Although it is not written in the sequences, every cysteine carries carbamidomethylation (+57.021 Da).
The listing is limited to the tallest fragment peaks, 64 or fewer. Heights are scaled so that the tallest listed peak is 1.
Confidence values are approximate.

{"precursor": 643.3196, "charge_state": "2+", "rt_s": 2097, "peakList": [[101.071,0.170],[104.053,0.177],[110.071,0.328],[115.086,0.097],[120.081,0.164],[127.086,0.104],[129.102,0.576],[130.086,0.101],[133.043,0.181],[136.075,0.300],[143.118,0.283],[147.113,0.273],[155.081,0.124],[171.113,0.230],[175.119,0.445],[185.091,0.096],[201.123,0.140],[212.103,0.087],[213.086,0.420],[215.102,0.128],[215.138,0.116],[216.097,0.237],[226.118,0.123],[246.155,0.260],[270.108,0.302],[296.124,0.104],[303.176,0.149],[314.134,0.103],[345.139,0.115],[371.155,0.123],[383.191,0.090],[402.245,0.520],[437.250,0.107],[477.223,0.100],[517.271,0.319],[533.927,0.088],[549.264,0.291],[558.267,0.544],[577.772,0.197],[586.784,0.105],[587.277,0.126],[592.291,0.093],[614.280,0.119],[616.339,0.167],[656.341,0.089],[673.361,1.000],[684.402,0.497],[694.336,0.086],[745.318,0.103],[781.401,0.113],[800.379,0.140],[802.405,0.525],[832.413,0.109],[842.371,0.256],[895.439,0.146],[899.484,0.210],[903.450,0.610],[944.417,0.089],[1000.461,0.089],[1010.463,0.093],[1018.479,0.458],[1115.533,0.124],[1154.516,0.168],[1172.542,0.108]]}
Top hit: LGPDTEGVDVGAR (good)
Mods: none
Molecular formula: C53H88N16O21
Mass error: -4.9 ppm
Explained intensity: 58%
Bonds covered: 12 of 12
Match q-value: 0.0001
Protein: Probable quinone oxidoreductase (LOC116297740, A0A6P8HZU0)
Location: 101-113
Order not fixed by the main ion series: none
Assigned peaks: 127.09 int. GP-CO | 143.12 a2 | 155.08 int. GP | 171.11 b2 | 175.12 y1 | 185.09 int. PD-CO | 213.09 int. PD | 215.10 int. VD | 246.16 y2 | 270.11 int. GPD | 296.12 int. PDT-H2O | 303.18 y3 | 314.13 int. PDT | 371.16 int. GPDT | 383.19 b4 | 402.25 y4 | 517.27 y5 | 549.26 y11-H2O(2+) | 558.27 y11(2+) | 577.77 y12-H2O(2+) | 586.78 y12(2+) | 616.34 y6 | 656.34 y7-NH3 | 673.36 y7 | 802.41 y8 | 903.45 y9 | 1000.46 y10-H2O | 1018.48 y10 | 1115.53 y11 | 1172.54 y12

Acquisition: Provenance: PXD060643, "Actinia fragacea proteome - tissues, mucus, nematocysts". This sample is of Actinia fragacea origin. Sample conditions: material: nematocysts; extract: SDT buffer protein extract, trypsin digest. Digestion protease: trypsin. The instrument used was Q Exactive HF.